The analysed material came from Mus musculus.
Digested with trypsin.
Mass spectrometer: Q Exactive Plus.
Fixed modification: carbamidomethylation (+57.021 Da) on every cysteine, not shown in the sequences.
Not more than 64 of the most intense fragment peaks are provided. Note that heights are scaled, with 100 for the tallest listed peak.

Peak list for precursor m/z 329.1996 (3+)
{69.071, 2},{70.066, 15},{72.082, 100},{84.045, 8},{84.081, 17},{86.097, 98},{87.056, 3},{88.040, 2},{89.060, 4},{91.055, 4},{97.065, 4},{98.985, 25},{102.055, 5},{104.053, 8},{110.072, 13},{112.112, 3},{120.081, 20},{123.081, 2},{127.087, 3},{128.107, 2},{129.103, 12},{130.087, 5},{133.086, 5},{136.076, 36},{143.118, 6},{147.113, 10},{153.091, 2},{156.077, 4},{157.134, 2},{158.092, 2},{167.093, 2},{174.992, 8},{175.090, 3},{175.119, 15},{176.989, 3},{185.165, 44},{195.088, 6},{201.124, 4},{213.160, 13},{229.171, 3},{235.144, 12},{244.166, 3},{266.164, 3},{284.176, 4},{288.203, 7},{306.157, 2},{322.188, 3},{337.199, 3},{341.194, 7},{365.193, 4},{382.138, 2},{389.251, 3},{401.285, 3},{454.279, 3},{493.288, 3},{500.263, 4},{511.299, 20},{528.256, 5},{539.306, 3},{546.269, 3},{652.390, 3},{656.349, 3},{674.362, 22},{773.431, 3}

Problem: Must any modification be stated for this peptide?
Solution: None to report.

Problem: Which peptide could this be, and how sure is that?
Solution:
- VLVYGLGHK (confidence 0.99)

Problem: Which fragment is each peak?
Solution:
  72.08 imm V
  86.10 imm L/I
  185.17 a2
  136.08 imm Y
  674.36 y6
  511.30 y5
  84.08 imm K-NH3
  213.16 b2
  110.07 imm H
  129.10 y1-H2O
  147.11 y1
  341.19 y3
  195.09 int(GH)
  130.09 y1-NH3
  365.19 int(GLGH)
  773.43 y7
  454.28 y4
  167.09 int(GH-CO)

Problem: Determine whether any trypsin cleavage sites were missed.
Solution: Missed cleavages: none.

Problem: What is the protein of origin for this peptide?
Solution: HECT domain E3 ubiquitin protein ligase 4 (Hectd4, E9Q2E4), residues 3041 to 3049.

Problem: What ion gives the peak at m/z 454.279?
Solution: That peak, m/z 454.279, is y4: the last 4 residues (LGHK), charge 1+.